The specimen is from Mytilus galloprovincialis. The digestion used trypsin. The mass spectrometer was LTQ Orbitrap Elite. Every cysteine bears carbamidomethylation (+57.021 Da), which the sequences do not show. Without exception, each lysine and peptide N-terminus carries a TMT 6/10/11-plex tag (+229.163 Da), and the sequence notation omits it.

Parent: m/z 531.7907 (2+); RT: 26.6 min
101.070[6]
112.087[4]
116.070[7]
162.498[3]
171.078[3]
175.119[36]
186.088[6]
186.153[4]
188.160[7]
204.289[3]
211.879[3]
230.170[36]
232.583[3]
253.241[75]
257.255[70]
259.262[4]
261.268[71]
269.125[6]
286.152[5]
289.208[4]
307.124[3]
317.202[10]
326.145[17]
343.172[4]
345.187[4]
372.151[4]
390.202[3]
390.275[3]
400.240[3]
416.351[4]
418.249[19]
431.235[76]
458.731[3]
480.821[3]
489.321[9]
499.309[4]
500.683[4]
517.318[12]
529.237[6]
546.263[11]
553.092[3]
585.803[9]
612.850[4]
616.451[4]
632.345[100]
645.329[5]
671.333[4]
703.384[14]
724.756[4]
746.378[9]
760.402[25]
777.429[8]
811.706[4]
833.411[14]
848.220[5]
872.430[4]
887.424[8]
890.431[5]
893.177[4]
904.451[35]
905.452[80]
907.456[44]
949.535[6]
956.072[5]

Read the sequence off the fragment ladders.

The precursor at m/z 531.7907, charge 2+, has a neutral mass of 1061.567 Da.

Take water plus a proton (19.018) as the start and read the y series from the C-terminus:
y1 175.119: +156.101 = R
y? 431.235: +256.116 = a mass that would fit Q + Q
y? 546.263: +115.028 = D
y? 645.329: +99.066 = V
y? 746.378: +101.049 = T
MH+ exceeds the last y ion by 316.20, corresponding to S with the terminal +229.16

b series from the N-terminal end, starting value H+ (1.007):
b1 317.202: +316.195 = S with the terminal +229.16
b2 418.249: +101.047 = T
b3 517.318: +99.069 = V
b4 632.345: +115.027 = D
b5 703.384: +71.039 = A
b6 760.402: +57.018 = G
Interval from the last b ion to the full peptide (MH+ less H2O): 284.16 = a mass that would fit Q + R

Given the precursor mass, the b ion at 760.402 and the y ion at 175.119 break bonds that are 128.06 apart: Q

So the match is STVDAGQR, and its mass works out to 1061.567 Da.

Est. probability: 99%
Peak labels:
101.070 → imm(Q)
112.087 → imm(R-17)
175.119 → y(1)
230.170 → cleaved tag
286.152 → y(2)-17
289.208 → a(1)
317.202 → b(1)
343.172 → y(3)-17
372.151 → internal DAGQ
400.240 → b(2)-18
418.249 → b(2)
431.235 → y(4)
489.321 → a(3)
499.309 → b(3)-18
517.318 → b(3)
529.237 → y(5)-17
546.263 → y(5)
632.345 → b(4)
645.329 → y(6)
703.384 → b(5)
746.378 → y(7)
760.402 → b(6)